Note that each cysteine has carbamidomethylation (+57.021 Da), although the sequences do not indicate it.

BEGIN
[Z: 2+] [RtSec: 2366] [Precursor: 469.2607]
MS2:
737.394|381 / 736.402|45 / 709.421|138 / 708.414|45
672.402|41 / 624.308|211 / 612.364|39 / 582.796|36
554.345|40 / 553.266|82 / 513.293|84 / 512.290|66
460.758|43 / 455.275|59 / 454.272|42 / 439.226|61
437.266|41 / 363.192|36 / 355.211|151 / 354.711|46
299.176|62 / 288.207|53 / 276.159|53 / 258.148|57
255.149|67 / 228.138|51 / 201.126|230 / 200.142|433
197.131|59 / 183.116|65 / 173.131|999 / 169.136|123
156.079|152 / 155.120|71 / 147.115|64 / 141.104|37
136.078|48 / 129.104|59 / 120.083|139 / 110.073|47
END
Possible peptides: {"SLLANYEK": "99%"}
Molecular formula: C42H68N10O14
Monoisotopic mass: 936.4916 Da
Error: +16.2 ppm
Share of listed intensity explained: 52%
Bonds covered: 6 of 7
Species: Brochothrix thermosphacta
Measured neutral mass: 936.507 Da
Peak labels: y1-18 129.104, imm Y 136.078, y1 147.115, a2 173.131, b2-18 183.116, b2 201.126, y2-18 258.148, y2 276.159, int. LAN 299.176, y3 439.226, y4 553.266, y5 624.308, y6 737.394

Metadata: For digestion, trypsin was used. Instrument and fragmentation method: Q Exactive HF-X, HCD.